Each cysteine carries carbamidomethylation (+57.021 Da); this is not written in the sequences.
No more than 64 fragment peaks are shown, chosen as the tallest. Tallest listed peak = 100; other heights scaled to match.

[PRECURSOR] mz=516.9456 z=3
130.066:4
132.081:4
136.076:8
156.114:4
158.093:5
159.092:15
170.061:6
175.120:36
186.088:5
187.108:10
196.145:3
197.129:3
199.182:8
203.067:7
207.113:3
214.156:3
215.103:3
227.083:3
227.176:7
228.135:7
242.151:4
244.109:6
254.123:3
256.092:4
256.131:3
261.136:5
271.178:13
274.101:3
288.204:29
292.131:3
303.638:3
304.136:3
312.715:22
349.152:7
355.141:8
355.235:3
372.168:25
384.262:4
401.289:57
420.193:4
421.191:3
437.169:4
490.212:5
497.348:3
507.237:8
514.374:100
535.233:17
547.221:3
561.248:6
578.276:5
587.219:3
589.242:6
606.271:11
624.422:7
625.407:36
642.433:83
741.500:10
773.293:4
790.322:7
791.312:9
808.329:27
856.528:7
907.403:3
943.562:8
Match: WGQYASDVQLILR
Certainty: 99%
Modifications: none
Molecular formula: C71H109N19O20
Mass error: +3.4 ppm
Matched intensity: 85%
Residues the ladder does not order: W1-G2
Marked peaks: 136.076 is immonium Y; 158.093 is y1-NH3+; 159.092 is immonium W; 175.120 is y1+; 186.088 is int GQ; 187.108 is int DV-CO; 199.182 is int LI-CO; 203.067 is int SD; 214.156 is int QL-CO; 215.103 is int DV; 227.176 is int LI; 228.135 is int VQ; 242.151 is int QL; 244.109 is b2+; 271.178 is y2-NH3+; 288.204 is y2+; 292.131 is int QY; 349.152 is int GQY; 355.141 is b3-NH3+; 355.235 is int QLI; 372.168 is b3+; 384.262 is y3-NH3+; 401.289 is y3+; 420.193 is int GQYA; 437.169 is int YASD; 497.348 is y4-NH3+; 507.237 is a4+; 514.374 is y4+; 535.233 is b4+; 578.276 is a5+; 589.242 is b5-NH3+; 606.271 is b5+; 625.407 is y5-NH3+; 642.433 is y5+; 741.500 is y6+; 790.322 is b7-H2O+; 808.329 is b7+; 856.528 is y7+; 907.403 is b8+; 943.562 is y8+

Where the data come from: organism=Homo sapiens. Peptides were produced with trypsin as the protease. Which fragmentation method? HCD.